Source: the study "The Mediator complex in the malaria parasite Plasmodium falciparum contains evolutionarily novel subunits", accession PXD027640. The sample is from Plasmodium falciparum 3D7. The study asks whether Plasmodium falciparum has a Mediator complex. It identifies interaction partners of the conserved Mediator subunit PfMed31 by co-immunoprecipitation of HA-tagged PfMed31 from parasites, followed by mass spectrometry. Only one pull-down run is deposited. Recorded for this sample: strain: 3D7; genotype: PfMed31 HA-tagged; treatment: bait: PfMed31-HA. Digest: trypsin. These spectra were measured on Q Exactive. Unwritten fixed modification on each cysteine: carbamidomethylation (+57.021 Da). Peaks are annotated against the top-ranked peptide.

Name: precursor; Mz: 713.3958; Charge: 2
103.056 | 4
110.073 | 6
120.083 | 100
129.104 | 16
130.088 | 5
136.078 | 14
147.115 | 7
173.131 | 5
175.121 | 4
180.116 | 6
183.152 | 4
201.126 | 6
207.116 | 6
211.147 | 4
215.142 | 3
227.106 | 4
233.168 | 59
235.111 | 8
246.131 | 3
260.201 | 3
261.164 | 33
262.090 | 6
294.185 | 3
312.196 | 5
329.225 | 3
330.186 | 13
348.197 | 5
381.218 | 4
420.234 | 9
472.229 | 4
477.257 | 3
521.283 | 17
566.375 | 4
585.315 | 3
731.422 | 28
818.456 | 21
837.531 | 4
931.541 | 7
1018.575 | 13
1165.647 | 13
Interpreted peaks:
147.115 y1 +K
260.201 y2 +I
420.234 y3 +C
521.283 y4 +T
731.422 y6 +PI
818.456 y7 +S
931.541 y8 +L
1018.575 y9 +S
1165.647 y10 +F
261.164 b2 +FL
129.104 y1-H2O
130.088 y1-NH3
477.257 b4-H2O
233.168 a2
173.131 internal SL-CO
183.152 internal PI-CO
201.126 internal SL
207.116 internal FS-CO
211.147 internal PI
215.142 internal IT
235.111 internal FS
262.090 internal TC
294.185 internal PIT-H2O
312.196 internal PIT
330.186 internal LFS-H2O
348.197 internal LFS
472.229 internal PITC
585.315 internal PITCI
120.083 immonium F
Likeliest peptide: FLFSLSPITCIK
How sure: firm, 99%
Not ruled out: n/a
Modified residues: only the fixed ones; Precursor error: +2.3 ppm; Source protein: Myosin F, putative (PF3D7_1329100, Q8IE50); Taxon: Plasmodium falciparum; Observed mass: 1424.777 Da